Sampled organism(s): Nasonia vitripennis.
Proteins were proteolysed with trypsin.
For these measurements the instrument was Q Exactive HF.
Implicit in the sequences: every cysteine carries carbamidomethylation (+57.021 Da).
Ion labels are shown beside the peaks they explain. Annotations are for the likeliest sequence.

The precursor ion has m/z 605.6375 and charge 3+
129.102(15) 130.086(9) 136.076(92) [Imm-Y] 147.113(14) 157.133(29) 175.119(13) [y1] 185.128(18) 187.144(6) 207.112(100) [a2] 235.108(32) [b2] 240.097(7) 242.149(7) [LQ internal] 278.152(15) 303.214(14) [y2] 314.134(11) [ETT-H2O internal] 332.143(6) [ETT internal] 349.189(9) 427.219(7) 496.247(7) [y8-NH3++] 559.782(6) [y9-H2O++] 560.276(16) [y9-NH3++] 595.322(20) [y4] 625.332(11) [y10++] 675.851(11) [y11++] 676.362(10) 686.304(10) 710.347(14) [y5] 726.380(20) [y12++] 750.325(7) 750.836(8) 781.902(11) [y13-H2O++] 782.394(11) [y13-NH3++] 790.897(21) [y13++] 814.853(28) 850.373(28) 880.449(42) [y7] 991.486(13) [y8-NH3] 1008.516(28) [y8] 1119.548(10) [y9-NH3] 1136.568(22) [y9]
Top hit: AYETTLQQGLDYEKR
Probability correct: 99%
Other contenders: none close
Theoretical neutral mass: 1813.8846 Da; Share of listed intensity explained: 71%; Bond coverage: 11 of 14; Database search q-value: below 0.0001; Protein: Probable enoyl-CoA hydratase, mitochondrial (A0A7M7PYG9); Taxon: Nasonia vitripennis; Precursor neutral mass: 1813.891 Da